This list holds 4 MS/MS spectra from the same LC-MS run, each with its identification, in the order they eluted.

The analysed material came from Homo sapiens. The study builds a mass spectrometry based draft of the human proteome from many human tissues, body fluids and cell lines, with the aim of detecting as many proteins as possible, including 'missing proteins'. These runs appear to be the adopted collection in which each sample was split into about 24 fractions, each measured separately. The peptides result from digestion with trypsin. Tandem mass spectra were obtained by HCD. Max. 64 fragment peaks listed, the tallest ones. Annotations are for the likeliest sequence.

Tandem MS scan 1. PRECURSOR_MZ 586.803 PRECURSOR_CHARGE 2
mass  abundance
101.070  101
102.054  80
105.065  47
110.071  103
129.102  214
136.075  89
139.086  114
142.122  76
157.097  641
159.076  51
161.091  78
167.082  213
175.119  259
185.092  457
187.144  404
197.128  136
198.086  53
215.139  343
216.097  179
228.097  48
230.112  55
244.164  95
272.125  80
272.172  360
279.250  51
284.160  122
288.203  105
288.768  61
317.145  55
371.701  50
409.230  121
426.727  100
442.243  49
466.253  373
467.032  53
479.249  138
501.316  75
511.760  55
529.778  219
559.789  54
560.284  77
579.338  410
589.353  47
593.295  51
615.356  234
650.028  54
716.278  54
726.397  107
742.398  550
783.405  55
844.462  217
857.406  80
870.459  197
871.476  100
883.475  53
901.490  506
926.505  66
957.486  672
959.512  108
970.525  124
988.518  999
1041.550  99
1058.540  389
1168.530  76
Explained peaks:
y8 957.486
y6 742.398
y5 579.338
a2 187.144
y9 1058.540
y4 466.253
y2 272.172
b2 215.139
y1 175.119
y9²⁺ 529.778
y7 870.459
internal SQ 216.097
y8²⁺ 479.249
b2-H2O 197.128
b3-H2O 284.160
y3 409.230
Imm-H 110.071
Imm-Q 101.070
Imm-Y 136.075
internal TSQ 317.145
internal SQ-H2O 198.086
b5 593.295
y6²⁺ 371.701
Sequence: ITSQYLGHPR as its M+1 isotope [fairly confident, 90%]
PTMs: none
Chemical formula: C52H82N16O15
Protein's organism: Homo sapiens
Neutral mass: 1171.591 Da (M+1 peak)

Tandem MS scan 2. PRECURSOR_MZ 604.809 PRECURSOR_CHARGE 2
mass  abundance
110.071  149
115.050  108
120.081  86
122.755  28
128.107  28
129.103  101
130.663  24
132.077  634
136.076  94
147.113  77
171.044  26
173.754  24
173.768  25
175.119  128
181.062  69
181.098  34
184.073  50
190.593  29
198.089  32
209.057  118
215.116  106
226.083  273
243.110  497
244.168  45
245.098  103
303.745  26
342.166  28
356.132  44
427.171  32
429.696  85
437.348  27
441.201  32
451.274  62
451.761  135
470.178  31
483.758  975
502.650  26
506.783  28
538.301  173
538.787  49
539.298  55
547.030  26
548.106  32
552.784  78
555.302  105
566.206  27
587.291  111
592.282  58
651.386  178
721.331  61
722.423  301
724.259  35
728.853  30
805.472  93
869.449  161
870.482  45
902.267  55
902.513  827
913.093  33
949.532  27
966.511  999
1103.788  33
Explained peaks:
y8 966.511
y8²⁺ 483.758
y8-CH4SO 902.513
b2 243.110
y6 722.423
b2-NH3 226.083
y5 651.386
y4 538.301
y7 869.449
y8-CH4SO²⁺ 451.761
y1 175.119
a2 215.116
internal PM[Oxidation] 245.098
Imm-Y 136.076
y3 451.274
y9-H2O²⁺ 538.787
b4-NH3 470.178
Sequence: NQPM[Oxidation]ALSLYR [confident, 99%]
PTMs: oxidation on M4
Chemical formula: C52H85N15O16S
Protein's organism: Homo sapiens
Neutral mass: 1207.603 Da

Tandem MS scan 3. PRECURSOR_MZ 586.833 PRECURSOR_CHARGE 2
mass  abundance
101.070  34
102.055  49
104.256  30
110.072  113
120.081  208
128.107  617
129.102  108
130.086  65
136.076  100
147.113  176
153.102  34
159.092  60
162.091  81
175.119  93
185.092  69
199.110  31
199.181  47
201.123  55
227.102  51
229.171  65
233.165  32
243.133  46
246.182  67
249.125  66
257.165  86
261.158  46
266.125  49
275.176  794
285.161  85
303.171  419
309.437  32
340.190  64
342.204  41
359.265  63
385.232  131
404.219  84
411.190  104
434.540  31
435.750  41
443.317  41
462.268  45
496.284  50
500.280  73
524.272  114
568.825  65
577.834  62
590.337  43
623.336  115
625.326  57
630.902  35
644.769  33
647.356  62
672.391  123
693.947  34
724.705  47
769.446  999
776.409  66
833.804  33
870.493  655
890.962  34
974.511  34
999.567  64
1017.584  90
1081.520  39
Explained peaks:
y7 769.446
a2 275.176
y8 870.493
a1 128.107
b2 303.171
Imm-F 120.081
y1 147.113
y6 672.391
internal PSPEI 524.272
y1-H2O 129.102
internal PSPE 411.190
b2-H2O 285.161
b3 404.219
y9-H2O²⁺ 500.280
internal PS 185.092
y2 246.182
internal FT 249.125
y1-NH3 130.086
internal PEI 340.190
y3 359.265
internal PE 227.102
Imm-E 102.055
internal EI 243.133
internal EIV 342.204
y8²⁺ 435.750
internal TP 199.110
Sequence: [Acetyl]-LFTPSPEIVK [confident, 99%]
PTMs: acetylation on the N-terminus
Chemical formula: C56H89N11O16
Protein's organism: Homo sapiens
Neutral mass: 1171.651 Da

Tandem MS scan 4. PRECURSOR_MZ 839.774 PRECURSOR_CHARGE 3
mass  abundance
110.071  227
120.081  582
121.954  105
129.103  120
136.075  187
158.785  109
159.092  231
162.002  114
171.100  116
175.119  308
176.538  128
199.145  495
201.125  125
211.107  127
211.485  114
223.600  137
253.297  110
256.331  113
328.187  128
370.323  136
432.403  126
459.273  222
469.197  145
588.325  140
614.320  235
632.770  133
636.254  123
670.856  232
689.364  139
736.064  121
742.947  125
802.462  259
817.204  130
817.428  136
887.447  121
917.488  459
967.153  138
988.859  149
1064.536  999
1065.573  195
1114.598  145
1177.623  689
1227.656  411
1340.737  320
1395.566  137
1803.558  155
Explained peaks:
y9 1064.536
y10 1177.623
Imm-F 120.081
a2 199.145
y1 175.119
b12²⁺ 614.320
b13²⁺ 670.856
Imm-H 110.071
y4 459.273
y6 689.364
b3 328.187
Sequence: [Acetyl]-AITPPHPASQANIIFDITEGNLR [fairly confident, 90%]
PTMs: acetylation on the N-terminus
Chemical formula: C112H177N31O35
Protein's organism: Homo sapiens
Neutral mass: 2516.300 Da